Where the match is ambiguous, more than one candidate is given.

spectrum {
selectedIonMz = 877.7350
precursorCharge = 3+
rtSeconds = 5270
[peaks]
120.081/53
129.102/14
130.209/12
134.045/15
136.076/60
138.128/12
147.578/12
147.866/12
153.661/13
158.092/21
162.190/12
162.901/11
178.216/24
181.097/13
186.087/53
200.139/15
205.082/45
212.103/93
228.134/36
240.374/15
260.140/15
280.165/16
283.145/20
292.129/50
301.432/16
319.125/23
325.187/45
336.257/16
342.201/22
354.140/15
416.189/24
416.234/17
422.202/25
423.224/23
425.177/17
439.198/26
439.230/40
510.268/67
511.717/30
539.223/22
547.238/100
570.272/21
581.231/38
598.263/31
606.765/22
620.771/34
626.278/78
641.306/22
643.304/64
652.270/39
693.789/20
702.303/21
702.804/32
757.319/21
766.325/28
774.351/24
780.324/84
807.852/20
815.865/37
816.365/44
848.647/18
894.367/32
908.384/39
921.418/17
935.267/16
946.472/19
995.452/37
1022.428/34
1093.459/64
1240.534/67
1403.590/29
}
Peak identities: 134.045 y1, 205.082 y2, 319.125 y3, 643.304 y6, 774.351 y7, 581.231 b5, 652.270 b6, 780.324 b7, 908.384 b8, 1022.428 b9, 511.717 b9^2, 1093.459 b10, 547.238 b10^2, 1240.534 b11, 620.771 b11^2, 1403.590 b12, 702.303 b12^2, 766.325 b13^2, 815.865 b14^2, 626.278 y6-NH3, 757.319 y7-NH3, 693.789 b12-NH3^2, 158.092 internal NA-CO, 186.087 internal NA, 200.139 internal QV-CO, 212.103 internal PN, 228.134 internal QV, 292.129 internal YQ, 325.187 internal PNL, 439.198 internal FYQ, 439.230 internal PNLN, 510.268 internal PNLNA, 120.081 immonium F, 136.076 immonium Y, 702.804 b12^2 isotope, 816.365 b14^2 isotope
Candidates:
1. AQHDEAQQNAFYQVLNMPNLNAD, probability 0.99
Modified residues: none | Calculated mass: 2630.1820 Da | Backbone bonds with an ion: 15 of 22 | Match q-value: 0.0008 | Protein match: Immunoglobulin G-binding protein A (spa, P38507) | Protein positions: 37-59 | Neutral mass: 2630.183 Da

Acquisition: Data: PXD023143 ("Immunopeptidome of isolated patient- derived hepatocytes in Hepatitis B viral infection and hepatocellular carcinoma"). The sample was prepared from Homo sapiens. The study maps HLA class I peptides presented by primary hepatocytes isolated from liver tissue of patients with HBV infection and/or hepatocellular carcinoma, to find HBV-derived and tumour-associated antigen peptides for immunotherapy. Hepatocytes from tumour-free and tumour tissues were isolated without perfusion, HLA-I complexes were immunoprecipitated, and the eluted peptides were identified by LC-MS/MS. Sample conditions: extract: HLA-I bound peptides (immunoprecipitation). The peptides were analyzed without enzymatic digestion. The mass spectrometer used was Orbitrap Fusion Lumos, with HCD as the fragmentation method.